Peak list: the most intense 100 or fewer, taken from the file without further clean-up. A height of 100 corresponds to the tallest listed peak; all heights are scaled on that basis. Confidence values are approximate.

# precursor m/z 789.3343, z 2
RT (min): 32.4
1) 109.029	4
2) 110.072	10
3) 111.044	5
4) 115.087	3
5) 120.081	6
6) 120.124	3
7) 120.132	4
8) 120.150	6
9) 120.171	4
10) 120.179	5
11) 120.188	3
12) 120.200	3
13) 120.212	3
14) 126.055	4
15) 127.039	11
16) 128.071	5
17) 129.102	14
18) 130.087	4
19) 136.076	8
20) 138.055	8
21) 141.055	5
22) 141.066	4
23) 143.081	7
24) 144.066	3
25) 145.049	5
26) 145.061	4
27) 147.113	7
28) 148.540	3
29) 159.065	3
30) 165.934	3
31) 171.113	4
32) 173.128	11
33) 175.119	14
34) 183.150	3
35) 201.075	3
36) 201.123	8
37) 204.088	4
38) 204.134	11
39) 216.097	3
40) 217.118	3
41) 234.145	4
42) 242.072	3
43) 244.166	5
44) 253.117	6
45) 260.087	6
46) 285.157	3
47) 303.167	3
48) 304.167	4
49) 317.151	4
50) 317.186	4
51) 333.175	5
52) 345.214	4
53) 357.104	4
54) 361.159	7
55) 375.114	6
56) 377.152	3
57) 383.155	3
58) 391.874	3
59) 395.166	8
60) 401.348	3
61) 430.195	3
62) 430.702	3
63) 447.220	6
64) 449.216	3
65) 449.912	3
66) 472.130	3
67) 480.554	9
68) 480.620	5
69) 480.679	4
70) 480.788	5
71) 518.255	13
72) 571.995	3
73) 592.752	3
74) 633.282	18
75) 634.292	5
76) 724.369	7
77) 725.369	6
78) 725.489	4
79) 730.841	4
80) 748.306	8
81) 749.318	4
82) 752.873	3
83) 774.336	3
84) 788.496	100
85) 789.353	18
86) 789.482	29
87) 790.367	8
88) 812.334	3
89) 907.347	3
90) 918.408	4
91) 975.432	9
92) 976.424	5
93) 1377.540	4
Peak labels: [(147.113, "y1 +K"), (204.134, "y2 +G"), (333.175, "y3 +E"), (447.220, "y4 +N"), (518.255, "y5 +A"), (633.282, "y6 +N(+0.98)"), (748.306, "y7 +D"), (918.408, "y9 +GL"), (975.432, "y10 +G"), (1377.540, "y14"), (201.123, "b2 +IS"), (129.102, "y1-H2O"), (130.087, "y1-NH3"), (430.195, "y4-NH3"), (812.334, "b9-H2O"), (173.128, "a2"), (260.087, "internal SGD"), (375.114, "internal SGDD")]
Matches:
1. ISGDDDGGLDN(+0.98)ANEGK (confidence 0.99)
Formula: C61H96N18O31; Calculated mass: 1576.6489 Da; Mass error: +3.3 ppm; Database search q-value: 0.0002; Neutral mass: 1576.654 Da; Residues whose order the peaks leave open: I1-S2, G3-D6, G8-L9

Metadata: Organism(s): Drosophila melanogaster. Protease for the digest: trypsin. Acquisition: HCD on Q Exactive.